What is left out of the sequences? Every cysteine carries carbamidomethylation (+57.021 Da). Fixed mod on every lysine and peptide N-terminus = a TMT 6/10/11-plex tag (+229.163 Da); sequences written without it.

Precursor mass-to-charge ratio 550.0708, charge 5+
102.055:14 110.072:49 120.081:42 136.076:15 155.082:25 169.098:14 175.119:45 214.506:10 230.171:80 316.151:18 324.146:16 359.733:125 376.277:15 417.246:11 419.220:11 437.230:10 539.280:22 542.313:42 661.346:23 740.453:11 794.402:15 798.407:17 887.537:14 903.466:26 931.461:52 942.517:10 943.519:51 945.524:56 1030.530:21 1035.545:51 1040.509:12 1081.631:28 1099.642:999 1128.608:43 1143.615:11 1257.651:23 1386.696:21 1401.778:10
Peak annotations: 230.171 = cleaved tag, 931.461 = b7, 110.072 = Imm-H, 175.119 = y1, 120.081 = Imm-F, 903.466 = a7, 661.346 = y6, 539.280 = b3, 1030.530 = b8, 798.407 = y7, 794.402 = b6, 1040.509 = y10, 1143.615 = b9
Candidate: GHDPSAHVLACFGGAGGQHACAIAR (highly likely, 90%)
Modified residues: only the fixed ones
Calculated monoisotopic mass: 2745.3179 Da
Mass error: -0.1 ppm
Matched intensity: 20%
Backbone bonds with an ion: 9 of 24
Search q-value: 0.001
Neutral mass: 2745.318 Da
Stretches of unproven order: G1-D3, P4-A6, A10-A15, G16-Q18, A20-A24

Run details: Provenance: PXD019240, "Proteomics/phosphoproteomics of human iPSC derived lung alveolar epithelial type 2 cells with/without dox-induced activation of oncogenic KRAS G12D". organism=Homo sapiens. Sample details: strain: iPSC line with NKX2-1 GFP and SFTPC tdTomato reporters; material: iPSC-derived alveolar epithelial type 2 cells; genotype: doxycycline-inducible KRAS G12D in AAVS1; extract: whole proteome; tmt mix: doxycycline vs vehicle. The sample was digested using trypsin. Acquired on Q Exactive HF-X. Note that fragments of known charge are reported as if singly charged.